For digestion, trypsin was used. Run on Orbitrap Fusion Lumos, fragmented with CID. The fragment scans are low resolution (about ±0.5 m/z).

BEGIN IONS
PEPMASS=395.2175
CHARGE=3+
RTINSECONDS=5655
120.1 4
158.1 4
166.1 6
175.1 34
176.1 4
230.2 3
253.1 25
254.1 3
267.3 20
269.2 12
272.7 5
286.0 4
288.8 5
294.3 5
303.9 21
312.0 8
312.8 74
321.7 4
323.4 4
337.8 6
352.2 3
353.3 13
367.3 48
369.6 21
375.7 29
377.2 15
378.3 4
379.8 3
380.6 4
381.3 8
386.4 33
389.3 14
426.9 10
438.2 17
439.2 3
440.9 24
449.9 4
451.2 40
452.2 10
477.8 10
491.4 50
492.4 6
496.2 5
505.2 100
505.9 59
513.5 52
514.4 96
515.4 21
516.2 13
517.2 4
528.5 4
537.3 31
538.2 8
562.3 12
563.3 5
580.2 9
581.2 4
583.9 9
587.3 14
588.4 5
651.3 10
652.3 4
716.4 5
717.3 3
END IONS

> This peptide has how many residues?
The peptide has 7 residues.

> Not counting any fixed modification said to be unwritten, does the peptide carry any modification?
Yes, it bears a TMT 6/10/11-plex tag on the N-terminus.

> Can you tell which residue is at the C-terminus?
Arginine, written R.

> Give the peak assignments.
y1 +R	175.1
y2 +E	303.9
y3 +F	451.2
y4 +E	580.2
y5 +A	651.3
b1 +(tmt)-F	377.2
b2++ +R	267.3
b4++ +AE	367.3
b5++ +F	440.9
y1-NH3	158.1
b3-NH3	587.3
b6++ or a2	505.2
prec-H2O+++	389.3
Imm-F	120.1
b1 isotope	378.3
y3 isotope	452.2
y4 isotope	581.2
b3-NH3 isotope	588.4
y5 isotope	652.3

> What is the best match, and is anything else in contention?
(tmt)-FRAEFER (confidence 99%)

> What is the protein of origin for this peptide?
Phytanoyl-CoA dioxygenase, peroxisomal (Phyh, P57093), residues 81 to 87.